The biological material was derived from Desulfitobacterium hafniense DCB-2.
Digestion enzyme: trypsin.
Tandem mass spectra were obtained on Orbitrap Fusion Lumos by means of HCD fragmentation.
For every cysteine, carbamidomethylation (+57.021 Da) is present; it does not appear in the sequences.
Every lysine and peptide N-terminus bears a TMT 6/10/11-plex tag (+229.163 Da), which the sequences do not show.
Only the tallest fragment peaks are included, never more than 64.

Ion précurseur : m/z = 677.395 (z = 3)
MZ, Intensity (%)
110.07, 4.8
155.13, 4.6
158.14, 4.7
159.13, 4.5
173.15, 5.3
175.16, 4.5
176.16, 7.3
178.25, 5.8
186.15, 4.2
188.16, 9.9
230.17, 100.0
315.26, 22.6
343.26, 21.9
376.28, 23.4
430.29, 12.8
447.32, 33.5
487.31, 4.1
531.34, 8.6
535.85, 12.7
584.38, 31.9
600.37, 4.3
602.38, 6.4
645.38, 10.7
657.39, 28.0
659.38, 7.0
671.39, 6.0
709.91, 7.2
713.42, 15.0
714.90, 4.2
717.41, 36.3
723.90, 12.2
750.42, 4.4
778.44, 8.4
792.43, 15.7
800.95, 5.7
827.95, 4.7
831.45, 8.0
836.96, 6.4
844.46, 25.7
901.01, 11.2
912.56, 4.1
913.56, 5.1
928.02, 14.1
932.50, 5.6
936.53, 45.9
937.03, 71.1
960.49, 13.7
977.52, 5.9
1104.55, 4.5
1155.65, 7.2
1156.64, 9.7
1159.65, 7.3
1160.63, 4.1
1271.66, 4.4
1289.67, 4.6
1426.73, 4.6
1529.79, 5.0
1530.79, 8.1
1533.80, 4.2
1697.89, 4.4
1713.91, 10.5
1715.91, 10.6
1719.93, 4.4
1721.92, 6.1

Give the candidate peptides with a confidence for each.
ISTADNEKEHAK
How sure: almost certain

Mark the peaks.
H immonium 110.07
tag ion 230.17
a1+ 315.26
b1+ 343.26
y1+ 376.28
b2+ 430.29
y2+ 447.32
EK internal 487.31
b3+ 531.34
y5++ 535.85
y3+ 584.38
y6++ 600.37
b4+ 602.38
y7++ 657.39
b8++ 659.38
prec-H2O+++ 671.39
y4+ 713.42
y8++ 714.90
b5+ 717.41
b9++ 723.90
y9++ 750.42
b10++ 792.43
y10++ 800.95
b11++ 827.95
b6+ 831.45
y11++ 844.46
a7+ 932.50
b7+ 960.49

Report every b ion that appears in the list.
b1, b2, b3, b4, b5, b6, b7, b8, b9, b10 and b11.

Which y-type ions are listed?
y1, y2, y3, y4, y5, y6, y7, y8, y9, y10 and y11.

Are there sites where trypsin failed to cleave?
It contains 1, located after K8.

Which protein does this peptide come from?
Rubrerythrin (Dhaf_0382, B8G1S6), residues 46 to 57.